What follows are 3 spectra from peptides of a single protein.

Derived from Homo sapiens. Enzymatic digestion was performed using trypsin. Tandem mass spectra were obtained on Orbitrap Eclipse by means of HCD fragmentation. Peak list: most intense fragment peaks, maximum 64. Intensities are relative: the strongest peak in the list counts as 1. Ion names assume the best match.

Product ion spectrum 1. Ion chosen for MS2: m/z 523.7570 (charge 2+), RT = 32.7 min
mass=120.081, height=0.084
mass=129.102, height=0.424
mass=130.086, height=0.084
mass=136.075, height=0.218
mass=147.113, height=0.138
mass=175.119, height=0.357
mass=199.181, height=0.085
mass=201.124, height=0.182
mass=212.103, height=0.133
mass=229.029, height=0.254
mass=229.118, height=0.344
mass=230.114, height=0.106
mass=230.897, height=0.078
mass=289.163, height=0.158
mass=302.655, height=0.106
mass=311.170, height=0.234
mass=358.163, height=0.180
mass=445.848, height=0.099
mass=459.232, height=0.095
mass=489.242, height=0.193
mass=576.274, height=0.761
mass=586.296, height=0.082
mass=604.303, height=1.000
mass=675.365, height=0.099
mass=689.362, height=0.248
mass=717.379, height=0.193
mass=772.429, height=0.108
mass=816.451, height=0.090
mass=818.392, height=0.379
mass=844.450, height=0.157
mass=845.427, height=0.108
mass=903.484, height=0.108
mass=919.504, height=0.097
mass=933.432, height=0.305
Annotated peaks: 175.119 -> y1, 201.124 -> a2, 229.118 -> b2, 289.163 -> y2, 358.163 -> b3, 489.242 -> y4, 576.274 -> y5, 689.362 -> y6, 818.392 -> y7, 933.432 -> y8
Top hit: LDELSAENR
Confidence in the match: 0.99

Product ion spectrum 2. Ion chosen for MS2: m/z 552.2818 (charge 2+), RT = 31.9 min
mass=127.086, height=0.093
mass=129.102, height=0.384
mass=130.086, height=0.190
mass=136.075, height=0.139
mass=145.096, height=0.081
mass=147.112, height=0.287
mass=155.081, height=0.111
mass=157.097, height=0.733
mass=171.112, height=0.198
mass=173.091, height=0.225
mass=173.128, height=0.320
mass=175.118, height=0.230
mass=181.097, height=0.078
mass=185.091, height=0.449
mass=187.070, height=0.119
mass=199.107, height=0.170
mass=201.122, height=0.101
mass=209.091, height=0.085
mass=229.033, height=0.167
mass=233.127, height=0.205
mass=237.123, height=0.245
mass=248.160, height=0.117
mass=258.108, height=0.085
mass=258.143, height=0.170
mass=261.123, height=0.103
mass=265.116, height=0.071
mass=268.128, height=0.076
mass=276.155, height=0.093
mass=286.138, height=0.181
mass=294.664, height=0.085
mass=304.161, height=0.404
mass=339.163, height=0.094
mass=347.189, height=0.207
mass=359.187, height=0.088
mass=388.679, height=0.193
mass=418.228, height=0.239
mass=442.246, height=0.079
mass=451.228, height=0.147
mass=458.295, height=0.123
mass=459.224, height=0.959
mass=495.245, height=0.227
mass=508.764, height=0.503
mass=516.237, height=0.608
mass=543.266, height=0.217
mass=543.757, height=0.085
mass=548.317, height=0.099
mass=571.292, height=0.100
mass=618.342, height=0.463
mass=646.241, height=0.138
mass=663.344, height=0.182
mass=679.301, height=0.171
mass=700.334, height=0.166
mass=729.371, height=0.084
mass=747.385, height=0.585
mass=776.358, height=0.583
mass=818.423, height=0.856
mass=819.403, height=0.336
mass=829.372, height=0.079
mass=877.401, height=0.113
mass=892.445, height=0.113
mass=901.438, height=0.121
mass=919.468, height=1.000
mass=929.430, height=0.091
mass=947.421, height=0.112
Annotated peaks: 129.102 -> y1-H2O, 130.086 -> y1-NH3, 145.096 -> int. TA-CO, 147.112 -> y1, 155.081 -> int. TA-H2O, 157.097 -> a2, 171.112 -> int. PT-CO, 173.091 -> int. TA, 173.128 -> int. SL-CO, 181.097 -> int. PT-H2O, 185.091 -> b2, 199.107 -> int. PT, 201.122 -> int. SL, 258.143 -> a3, 268.128 -> b3-H2O, 276.155 -> y2, 286.138 -> b3, 339.163 -> b4-H2O, 347.189 -> y3, 418.228 -> y4, 451.228 -> y9-H2O(2+), 508.764 -> y10(2+), 618.342 -> y6, 729.371 -> y7-H2O, 747.385 -> y7, 818.423 -> y8, 919.468 -> y9
Top hit: SPTAESLAAEK
Confidence in the match: 0.99

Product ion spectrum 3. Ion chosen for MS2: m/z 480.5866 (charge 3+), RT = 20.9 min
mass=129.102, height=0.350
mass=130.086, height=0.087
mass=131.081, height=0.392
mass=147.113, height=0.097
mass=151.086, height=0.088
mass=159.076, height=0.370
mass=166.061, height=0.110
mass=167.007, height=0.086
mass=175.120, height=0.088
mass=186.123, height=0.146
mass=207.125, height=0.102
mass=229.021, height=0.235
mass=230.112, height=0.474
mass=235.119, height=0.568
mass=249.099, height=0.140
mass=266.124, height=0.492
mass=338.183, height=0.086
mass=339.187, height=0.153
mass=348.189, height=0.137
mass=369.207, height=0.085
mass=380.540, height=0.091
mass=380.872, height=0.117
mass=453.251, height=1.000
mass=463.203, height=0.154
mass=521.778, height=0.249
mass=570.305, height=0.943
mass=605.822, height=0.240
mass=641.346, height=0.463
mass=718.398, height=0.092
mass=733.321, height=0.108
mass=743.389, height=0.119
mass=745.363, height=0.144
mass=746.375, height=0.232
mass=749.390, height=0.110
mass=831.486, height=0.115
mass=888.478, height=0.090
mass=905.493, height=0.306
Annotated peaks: 131.081 -> a2, 159.076 -> b2, 175.120 -> y1, 207.125 -> int. PH-CO, 230.112 -> b3, 235.119 -> int. PH, 369.207 -> y6(2+), 453.251 -> y8(2+), 521.778 -> y9(2+), 570.305 -> y10(2+), 605.822 -> y11(2+), 641.346 -> y12(2+), 905.493 -> y8
Top hit: SAAAPHPAPDRPPR
Confidence in the match: 0.99

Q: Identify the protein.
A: IQ motif and SEC7 domain-containing protein 3 (IQSEC3, Q9UPP2).

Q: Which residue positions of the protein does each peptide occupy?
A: LDELSAENR (43-51), SAAAPHPAPDRPPR (101-114), SPTAESLAAEK (358-368).

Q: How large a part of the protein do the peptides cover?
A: In residues: 34 of 1182, or 3%.